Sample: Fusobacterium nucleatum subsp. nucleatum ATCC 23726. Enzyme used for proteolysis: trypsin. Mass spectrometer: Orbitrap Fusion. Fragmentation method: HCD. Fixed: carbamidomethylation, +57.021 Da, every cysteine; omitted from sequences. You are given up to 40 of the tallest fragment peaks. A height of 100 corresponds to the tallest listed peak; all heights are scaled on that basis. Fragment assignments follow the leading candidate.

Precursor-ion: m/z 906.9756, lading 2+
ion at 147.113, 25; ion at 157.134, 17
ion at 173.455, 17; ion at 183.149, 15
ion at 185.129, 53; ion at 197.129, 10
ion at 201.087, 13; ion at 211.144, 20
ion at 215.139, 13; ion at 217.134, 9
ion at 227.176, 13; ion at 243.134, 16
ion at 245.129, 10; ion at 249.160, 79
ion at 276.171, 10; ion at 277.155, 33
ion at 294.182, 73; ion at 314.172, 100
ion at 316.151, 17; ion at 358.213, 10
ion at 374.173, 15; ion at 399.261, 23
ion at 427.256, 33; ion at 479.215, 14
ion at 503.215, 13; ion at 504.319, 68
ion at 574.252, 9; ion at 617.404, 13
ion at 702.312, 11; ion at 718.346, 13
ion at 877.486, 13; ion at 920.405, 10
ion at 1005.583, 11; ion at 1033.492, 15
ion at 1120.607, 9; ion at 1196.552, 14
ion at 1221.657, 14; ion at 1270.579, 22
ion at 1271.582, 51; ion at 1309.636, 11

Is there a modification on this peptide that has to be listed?
No, none to report.

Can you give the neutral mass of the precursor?
Evaluating 2 × (m/z − 1.00728) gives 1811.937 Da.

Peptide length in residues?
Length: 15 residues.

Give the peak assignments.
147.11: y(1) +K
294.18: y(2) +F
504.32: y(4) +PI
617.40: y(5) +L
877.49: y(7) +ME
1005.58: y(8) +K
1120.61: y(9) +D
1221.66: y(10) +T
277.16: b(2) +YL
479.22: b(4) +SD
1196.55: b(10)
1309.64: b(11) +L
276.17: y(2)-H2O
249.16: a(2)
183.15: internal LP-CO
197.13: internal LT-H2O
211.14: internal LP
215.14: internal LT
243.13: internal EL
316.15: internal LSD
358.21: internal PIF
374.17: internal MEL

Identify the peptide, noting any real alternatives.
YLSDLTDKMELPIFK
ID confidence: high

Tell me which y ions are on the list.
y1, y2, y4, y5, y7, y8, y9 and y10.

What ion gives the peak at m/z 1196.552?
The peak at m/z 1196.552 is assigned to b(10), which represents the first 10 residues (YLSDLTDKME), charge 1+.

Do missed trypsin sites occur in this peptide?
Total missed: 1 (after K8).

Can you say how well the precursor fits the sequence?
Theoretical m/z = 906.9762, thus error = -0.7 ppm.